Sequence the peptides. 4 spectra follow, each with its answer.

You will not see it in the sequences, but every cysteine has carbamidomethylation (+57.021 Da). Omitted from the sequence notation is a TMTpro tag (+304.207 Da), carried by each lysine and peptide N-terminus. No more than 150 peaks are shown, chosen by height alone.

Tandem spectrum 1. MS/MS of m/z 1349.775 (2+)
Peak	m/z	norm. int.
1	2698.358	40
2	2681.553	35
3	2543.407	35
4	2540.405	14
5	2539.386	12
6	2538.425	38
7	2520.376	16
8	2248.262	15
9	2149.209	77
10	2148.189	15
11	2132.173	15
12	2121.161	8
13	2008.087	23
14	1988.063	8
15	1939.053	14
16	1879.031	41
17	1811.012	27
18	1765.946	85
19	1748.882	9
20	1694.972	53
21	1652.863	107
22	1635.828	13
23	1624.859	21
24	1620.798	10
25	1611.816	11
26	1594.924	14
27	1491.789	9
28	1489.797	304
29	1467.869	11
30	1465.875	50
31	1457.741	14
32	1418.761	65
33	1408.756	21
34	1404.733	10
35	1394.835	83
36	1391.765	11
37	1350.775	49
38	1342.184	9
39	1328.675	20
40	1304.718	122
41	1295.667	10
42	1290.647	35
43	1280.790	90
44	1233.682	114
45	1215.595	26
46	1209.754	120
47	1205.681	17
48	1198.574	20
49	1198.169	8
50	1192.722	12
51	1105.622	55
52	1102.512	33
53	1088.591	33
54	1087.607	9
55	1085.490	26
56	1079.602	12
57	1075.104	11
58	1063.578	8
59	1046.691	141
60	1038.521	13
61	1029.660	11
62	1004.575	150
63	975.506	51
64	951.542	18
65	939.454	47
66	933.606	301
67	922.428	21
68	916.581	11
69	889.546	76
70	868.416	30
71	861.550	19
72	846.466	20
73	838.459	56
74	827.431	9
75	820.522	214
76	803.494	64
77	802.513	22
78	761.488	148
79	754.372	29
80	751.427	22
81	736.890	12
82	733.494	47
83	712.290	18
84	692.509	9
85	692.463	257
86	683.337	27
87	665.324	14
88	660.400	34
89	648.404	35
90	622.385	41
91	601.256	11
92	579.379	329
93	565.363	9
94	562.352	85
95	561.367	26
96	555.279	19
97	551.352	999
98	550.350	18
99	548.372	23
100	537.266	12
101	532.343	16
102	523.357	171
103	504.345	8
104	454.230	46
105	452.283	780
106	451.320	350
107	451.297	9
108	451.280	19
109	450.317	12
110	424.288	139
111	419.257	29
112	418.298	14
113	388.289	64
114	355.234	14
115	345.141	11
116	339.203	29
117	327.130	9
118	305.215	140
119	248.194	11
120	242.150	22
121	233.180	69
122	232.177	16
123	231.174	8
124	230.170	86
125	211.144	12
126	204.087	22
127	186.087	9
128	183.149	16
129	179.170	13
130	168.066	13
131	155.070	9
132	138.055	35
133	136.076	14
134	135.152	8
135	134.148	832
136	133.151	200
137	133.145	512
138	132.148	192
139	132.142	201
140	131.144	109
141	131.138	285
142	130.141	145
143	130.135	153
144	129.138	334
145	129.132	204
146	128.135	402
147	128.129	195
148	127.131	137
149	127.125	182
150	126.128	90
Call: FVPIQDTQANAYILQIQK
Conf.: 0.99
PTMs: only the fixed ones
Elemental formula: C112[13C]14H202N26[15N]4O34
Monoisotopic mass: 2697.5351 Da
Share of listed intensity explained: 86%
Bond coverage: 17 of 17
Organism: Python bivittatus
Measured neutral mass: 2697.535 Da
Explained peaks: 126.13 reporter ion, 127.13 reporter ion, 127.13 reporter ion, 128.13 reporter ion, 128.14 reporter ion, 129.13 reporter ion, 129.14 reporter ion, 130.14 reporter ion, 130.14 reporter ion, 131.14 reporter ion, 131.14 reporter ion, 132.14 reporter ion, 132.15 reporter ion, 133.15 reporter ion, 133.15 reporter ion, 134.15 reporter ion, 135.15 reporter ion, 136.08 immonium Y, 183.15 internal PI-CO, 186.09 internal AN, 211.14 internal PI, 242.15 internal IQ, 305.22 cleaved tag, 327.13 internal QDT-H2O, 339.20 internal PIQ, 345.14 internal QDT, 355.23 internal ILQ, 424.29 a1, 451.32 y1, 452.28 b1, 454.23 internal PIQD, 523.36 a2, 551.35 b2, 555.28 internal PIQDT, 561.37 y2-H2O, 562.35 y2-NH3, 579.38 y2, 648.40 b3, 683.34 internal PIQDTQ, 692.46 y3, 733.49 a4, 761.49 b4, 802.51 y4-H2O, 803.49 y4-NH3, 820.52 y4, 861.55 a5, 889.55 b5, 916.58 y5-NH3, 933.61 y5, 1004.58 b6, 1029.66 y6-NH3, 1046.69 y6, 1087.61 b7-H2O, 1088.59 b7-NH3, 1105.62 b7, 1192.72 y7-NH3, 1205.68 a8, 1209.75 y7, 1233.68 b8, 1280.79 y8, 1304.72 b9, 1394.84 y9, 1418.76 b10, 1465.88 y10, 1489.80 b11, 1624.86 a12, 1635.83 b12-NH3, 1652.86 b12, 1694.97 y12, 1765.95 b13, 1879.03 b14, 2148.19 y16

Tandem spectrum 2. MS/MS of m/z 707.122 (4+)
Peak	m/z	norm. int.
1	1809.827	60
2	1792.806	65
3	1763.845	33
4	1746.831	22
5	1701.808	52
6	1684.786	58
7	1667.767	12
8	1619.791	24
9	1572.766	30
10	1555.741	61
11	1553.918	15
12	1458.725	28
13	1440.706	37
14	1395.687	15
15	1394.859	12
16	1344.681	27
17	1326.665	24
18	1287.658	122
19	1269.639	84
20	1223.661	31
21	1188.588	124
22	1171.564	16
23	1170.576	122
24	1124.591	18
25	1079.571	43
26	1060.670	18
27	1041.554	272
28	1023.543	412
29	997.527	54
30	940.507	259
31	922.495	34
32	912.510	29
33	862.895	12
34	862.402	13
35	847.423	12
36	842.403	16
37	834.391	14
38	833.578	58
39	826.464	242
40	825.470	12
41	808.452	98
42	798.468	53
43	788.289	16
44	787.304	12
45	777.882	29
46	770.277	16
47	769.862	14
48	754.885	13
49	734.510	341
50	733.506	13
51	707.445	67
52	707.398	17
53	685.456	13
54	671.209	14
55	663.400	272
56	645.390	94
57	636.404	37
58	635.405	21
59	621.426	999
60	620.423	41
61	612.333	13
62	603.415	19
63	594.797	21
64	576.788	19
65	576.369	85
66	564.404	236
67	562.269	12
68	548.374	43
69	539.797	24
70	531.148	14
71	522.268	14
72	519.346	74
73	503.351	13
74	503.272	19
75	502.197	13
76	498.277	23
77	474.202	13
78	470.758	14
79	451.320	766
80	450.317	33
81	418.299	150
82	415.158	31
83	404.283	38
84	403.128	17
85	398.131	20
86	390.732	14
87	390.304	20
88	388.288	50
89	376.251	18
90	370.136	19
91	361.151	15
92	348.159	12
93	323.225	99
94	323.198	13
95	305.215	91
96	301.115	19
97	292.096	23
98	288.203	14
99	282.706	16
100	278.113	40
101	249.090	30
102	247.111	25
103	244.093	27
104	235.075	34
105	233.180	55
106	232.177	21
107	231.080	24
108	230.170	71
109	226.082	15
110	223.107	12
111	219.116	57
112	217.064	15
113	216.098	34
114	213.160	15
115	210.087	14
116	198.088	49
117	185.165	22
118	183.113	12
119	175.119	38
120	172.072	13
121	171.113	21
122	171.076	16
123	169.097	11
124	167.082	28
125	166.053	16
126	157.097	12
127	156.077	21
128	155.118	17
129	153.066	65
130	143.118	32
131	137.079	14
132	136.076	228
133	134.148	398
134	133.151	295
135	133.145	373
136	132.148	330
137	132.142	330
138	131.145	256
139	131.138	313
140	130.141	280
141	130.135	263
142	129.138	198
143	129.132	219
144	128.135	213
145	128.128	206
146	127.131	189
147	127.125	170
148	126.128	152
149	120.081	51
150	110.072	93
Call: LTGSYNTM[Oxidation]VGNNEGSM[Oxidation]VLGLK
Conf.: 0.99
PTMs: oxidation on M8 and oxidation on M16
Elemental formula: C108[13C]14H203N27[15N]4O40S2
Monoisotopic mass: 2824.4596 Da
Share of listed intensity explained: 85%
Bond coverage: 18 of 20
Organism: Python bivittatus
Measured neutral mass: 2824.459 Da
Explained peaks: 126.13 reporter ion, 127.13 reporter ion, 127.13 reporter ion, 128.13 reporter ion, 128.14 reporter ion, 129.13 reporter ion, 129.14 reporter ion, 130.14 reporter ion, 130.14 reporter ion, 131.14 reporter ion, 131.15 reporter ion, 132.14 reporter ion, 132.15 reporter ion, 133.15 reporter ion, 133.15 reporter ion, 134.15 reporter ion, 136.08 immonium Y, 137.08 immonium Y iso1, 143.12 internal LG-CO, 157.10 internal VG, 171.11 internal LG, 172.07 internal GN, 185.17 internal VL-CO, 198.09 internal NT-H2O, 213.16 internal VL, 216.10 internal NT, 217.06 internal SM[Oxidation]-H2O, 219.12 internal M[Oxidation]V-CO, 226.08 internal NE-H2O, 231.08 internal TM[Oxidation]-H2O, 235.08 internal SM[Oxidation], 244.09 internal NE, 247.11 internal M[Oxidation]V, 249.09 internal TM[Oxidation], 278.11 internal YN, 282.71 y2 2+, 292.10 internal GSM[Oxidation], 301.12 internal NEG, 305.22 cleaved tag, 348.16 internal TM[Oxidation]V, 390.30 a1, 415.16 internal GNNE, 418.30 b1, 451.32 y1, 519.35 b2, 548.37 a3, 564.40 y2, 576.37 b3, 603.42 y3-H2O, 621.43 y3, 635.41 a4, 645.39 b4-H2O, 663.40 b4, 734.51 y4, 798.47 a5, 808.45 b5-H2O, 826.46 b5, 833.58 y5, 912.51 a6, 922.50 b6-H2O, 940.51 b6, 1023.54 b7-H2O, 1041.55 b7, 1060.67 y8-CH4SO, 1124.59 b8-CH4SO, 1170.58 b8-H2O, 1171.56 b8-NH3, 1188.59 b8, 1223.66 b9-CH4SO, 1269.64 b9-H2O, 1287.66 b9, 1326.67 b10-H2O, 1344.68 b10, 1440.71 b11-H2O, 1458.73 b11, 1555.74 b12-NH3, 1572.77 b12, 1684.79 b13-NH3, 1701.81 b13

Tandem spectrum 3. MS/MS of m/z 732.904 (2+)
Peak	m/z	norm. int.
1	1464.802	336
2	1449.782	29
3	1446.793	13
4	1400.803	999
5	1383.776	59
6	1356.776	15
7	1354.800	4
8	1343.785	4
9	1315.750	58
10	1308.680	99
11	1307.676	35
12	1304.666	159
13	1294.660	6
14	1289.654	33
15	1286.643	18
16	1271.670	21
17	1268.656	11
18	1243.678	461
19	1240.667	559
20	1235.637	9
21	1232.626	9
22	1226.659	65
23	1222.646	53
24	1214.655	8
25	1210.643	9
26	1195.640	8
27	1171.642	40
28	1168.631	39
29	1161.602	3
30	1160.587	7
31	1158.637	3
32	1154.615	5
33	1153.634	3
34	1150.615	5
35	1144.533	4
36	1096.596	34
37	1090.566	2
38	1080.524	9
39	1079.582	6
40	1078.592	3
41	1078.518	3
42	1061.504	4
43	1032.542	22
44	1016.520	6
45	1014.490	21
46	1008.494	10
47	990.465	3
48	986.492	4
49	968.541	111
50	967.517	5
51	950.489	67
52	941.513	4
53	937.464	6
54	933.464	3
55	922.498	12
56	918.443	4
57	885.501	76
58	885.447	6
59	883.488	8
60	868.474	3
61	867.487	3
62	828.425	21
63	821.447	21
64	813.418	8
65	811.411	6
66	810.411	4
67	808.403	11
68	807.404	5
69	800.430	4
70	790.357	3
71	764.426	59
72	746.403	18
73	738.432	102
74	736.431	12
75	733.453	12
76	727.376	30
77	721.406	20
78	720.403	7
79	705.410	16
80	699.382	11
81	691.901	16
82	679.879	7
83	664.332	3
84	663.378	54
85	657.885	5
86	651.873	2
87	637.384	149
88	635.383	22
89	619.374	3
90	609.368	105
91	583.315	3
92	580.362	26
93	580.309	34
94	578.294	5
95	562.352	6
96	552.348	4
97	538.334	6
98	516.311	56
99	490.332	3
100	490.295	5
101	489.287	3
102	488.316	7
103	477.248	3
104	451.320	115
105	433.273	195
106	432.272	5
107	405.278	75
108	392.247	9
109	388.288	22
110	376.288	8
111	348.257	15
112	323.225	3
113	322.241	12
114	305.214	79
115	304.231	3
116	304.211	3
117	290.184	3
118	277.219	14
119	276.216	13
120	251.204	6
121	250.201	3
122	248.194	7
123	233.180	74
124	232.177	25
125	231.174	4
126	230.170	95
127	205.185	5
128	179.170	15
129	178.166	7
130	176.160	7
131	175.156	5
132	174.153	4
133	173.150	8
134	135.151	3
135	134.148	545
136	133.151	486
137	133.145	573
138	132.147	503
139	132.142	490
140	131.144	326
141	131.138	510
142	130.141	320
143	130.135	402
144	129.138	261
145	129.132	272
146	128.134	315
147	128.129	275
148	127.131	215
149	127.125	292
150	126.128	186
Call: QM[Oxidation]FTGEK
Conf.: 0.99
PTMs: oxidation on M2
Elemental formula: C52[13C]14H107N11[15N]4O19S
Monoisotopic mass: 1463.7939 Da
Share of listed intensity explained: 68%
Bond coverage: 6 of 6
Organism: Python bivittatus
Measured neutral mass: 1463.793 Da
Explained peaks: 126.13 reporter ion, 127.13 reporter ion, 127.13 reporter ion, 128.13 reporter ion, 128.13 reporter ion, 129.13 reporter ion, 129.14 reporter ion, 130.14 reporter ion, 130.14 reporter ion, 131.14 reporter ion, 131.14 reporter ion, 132.14 reporter ion, 132.15 reporter ion, 133.15 reporter ion, 133.15 reporter ion, 134.15 reporter ion, 135.15 reporter ion, 305.21 cleaved tag, 405.28 a1, 433.27 b1, 451.32 y1, 516.31 b2-CH4SO, 562.35 y2-H2O, 580.31 b2, 580.36 y2, 619.37 y3-H2O, 637.38 y3, 663.38 b3-CH4SO, 699.38 a3, 721.41 y4-NH3, 727.38 b3, 738.43 y4, 764.43 b4-CH4SO, 800.43 a4, 810.41 b4-H2O, 821.45 b5-CH4SO, 828.43 b4, 867.49 y5-H2O, 868.47 y5-NH3, 885.45 b5, 885.50 y5, 950.49 b6-CH4SO, 968.54 y6-CH4SO, 986.49 a6, 1014.49 b6, 1032.54 y6, 1464.80 precursor

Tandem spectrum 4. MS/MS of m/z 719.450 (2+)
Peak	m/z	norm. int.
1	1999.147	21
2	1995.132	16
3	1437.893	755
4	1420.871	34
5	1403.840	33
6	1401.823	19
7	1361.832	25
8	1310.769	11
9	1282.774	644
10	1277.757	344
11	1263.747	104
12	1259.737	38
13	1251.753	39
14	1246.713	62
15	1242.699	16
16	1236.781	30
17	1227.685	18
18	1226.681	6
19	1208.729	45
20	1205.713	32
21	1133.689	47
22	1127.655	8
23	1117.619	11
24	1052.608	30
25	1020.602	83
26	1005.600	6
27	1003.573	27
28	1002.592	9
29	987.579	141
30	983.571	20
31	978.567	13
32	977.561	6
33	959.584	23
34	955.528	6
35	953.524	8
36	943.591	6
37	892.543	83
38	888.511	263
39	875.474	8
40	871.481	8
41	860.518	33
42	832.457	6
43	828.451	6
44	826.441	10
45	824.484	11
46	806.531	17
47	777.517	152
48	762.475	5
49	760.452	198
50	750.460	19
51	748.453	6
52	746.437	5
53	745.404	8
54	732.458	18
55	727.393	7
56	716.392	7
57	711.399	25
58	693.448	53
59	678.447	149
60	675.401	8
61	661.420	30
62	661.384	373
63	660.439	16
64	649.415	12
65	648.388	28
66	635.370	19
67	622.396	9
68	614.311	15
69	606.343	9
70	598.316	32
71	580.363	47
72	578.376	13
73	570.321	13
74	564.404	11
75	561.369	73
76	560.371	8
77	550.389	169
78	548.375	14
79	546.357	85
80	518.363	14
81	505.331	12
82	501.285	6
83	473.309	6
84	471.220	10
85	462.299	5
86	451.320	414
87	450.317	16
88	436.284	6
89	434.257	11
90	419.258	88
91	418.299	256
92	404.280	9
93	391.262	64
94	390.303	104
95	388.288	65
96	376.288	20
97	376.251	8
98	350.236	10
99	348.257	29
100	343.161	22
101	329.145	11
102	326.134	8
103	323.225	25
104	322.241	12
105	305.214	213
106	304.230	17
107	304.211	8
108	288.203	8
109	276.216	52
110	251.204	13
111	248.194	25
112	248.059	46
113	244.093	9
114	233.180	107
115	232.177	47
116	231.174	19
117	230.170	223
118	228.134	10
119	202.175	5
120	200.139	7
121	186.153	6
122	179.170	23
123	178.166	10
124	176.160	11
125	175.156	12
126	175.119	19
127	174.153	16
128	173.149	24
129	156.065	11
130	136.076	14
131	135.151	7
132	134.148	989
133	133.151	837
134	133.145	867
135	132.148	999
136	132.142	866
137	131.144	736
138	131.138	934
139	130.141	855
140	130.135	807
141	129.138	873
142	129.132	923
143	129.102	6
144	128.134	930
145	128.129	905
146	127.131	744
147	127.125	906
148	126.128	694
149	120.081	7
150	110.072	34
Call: LQDVQVK
Conf.: 0.99
PTMs: only the fixed ones
Elemental formula: C52[13C]14H114N12[15N]4O18
Monoisotopic mass: 1436.8848 Da
Share of listed intensity explained: 84%
Bond coverage: 6 of 6
Organism: Python bivittatus
Measured neutral mass: 1436.885 Da
Explained peaks: 126.13 reporter ion, 127.13 reporter ion, 127.13 reporter ion, 128.13 reporter ion, 128.13 reporter ion, 129.13 reporter ion, 129.14 reporter ion, 130.14 reporter ion, 130.14 reporter ion, 131.14 reporter ion, 131.14 reporter ion, 132.14 reporter ion, 132.15 reporter ion, 133.15 reporter ion, 133.15 reporter ion, 134.15 reporter ion, 135.15 reporter ion, 305.21 cleaved tag, 343.16 internal QDV, 390.30 a1, 418.30 b1, 451.32 y1, 471.22 internal QDVQ, 518.36 a2, 546.36 b2, 550.39 y2, 660.44 y3-H2O, 661.38 b3, 661.42 y3-NH3, 678.45 y3, 732.46 a4, 760.45 b4, 777.52 y4, 860.52 a5, 871.48 b5-NH3, 888.51 b5, 892.54 y5, 959.58 a6, 987.58 b6, 1002.59 y6-H2O, 1003.57 y6-NH3, 1020.60 y6, 1437.89 precursor

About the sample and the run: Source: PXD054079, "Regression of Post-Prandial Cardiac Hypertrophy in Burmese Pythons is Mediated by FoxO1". The sample originates from Python bivittatus. Proteins were cut into peptides with trypsin. Instrument: Q Exactive HF-X. These are deconvoluted peaks, so an ion of higher charge, the precursor included, can appear at its 1+ m/z.